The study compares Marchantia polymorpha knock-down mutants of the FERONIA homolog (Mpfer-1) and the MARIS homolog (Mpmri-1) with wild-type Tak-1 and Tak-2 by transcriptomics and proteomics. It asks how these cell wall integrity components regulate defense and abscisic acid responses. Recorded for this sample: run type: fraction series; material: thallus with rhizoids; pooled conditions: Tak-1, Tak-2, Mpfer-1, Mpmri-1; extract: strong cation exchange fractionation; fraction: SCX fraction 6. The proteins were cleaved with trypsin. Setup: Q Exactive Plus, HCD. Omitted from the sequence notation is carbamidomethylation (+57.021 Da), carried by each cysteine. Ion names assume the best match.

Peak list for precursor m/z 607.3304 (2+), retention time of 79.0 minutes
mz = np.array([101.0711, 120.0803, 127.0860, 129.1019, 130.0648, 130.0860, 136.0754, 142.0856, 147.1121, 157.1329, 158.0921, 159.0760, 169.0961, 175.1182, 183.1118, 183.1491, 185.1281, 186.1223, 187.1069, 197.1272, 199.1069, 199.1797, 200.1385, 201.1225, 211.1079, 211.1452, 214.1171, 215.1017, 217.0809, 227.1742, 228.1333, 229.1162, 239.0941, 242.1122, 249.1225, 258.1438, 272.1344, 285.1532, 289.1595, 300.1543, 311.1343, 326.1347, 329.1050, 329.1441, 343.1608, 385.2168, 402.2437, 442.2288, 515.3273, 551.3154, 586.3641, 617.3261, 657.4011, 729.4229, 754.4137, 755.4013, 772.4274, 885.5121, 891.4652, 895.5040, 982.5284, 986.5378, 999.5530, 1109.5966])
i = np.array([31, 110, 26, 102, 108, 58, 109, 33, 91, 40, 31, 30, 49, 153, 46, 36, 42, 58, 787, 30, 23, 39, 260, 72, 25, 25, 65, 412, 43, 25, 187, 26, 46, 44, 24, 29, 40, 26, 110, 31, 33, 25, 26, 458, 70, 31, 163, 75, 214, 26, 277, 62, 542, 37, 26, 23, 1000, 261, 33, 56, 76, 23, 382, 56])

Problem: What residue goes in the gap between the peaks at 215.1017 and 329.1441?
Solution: The two peaks differ by 114.0424; this matches asparagine (N), residue mass 114.0429.

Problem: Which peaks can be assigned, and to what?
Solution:
175.1182: y1 +R
289.1595: y2 +N
402.2437: y3 +L
515.3273: y4 +L
586.3641: y5 +A
657.4011: y6 +A
772.4274: y7 +D
885.5121: y8 +L
999.5530: y9 +N
215.1017: b2 +DV
329.1441: b3 +N
442.2288: b4 +L
158.0921: y1-NH3
272.1344: y2-NH3
385.2168: y3-NH3
754.4137: y7-H2O
755.4013: y7-NH3
982.5284: y9-NH3
311.1343: b3-H2O
187.1069: a2
157.1329: internal AL-CO
185.1281: internal AL
186.1223: internal VN-CO
199.1797: internal LL-CO
200.1385: internal NL-CO
201.1225: internal LD-CO
214.1171: internal VN
227.1742: internal LL
228.1333: internal NL
229.1162: internal LD
300.1543: internal LDA
343.1608: internal NLD

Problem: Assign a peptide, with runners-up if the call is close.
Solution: DVNLDAALLNR - secure, 99%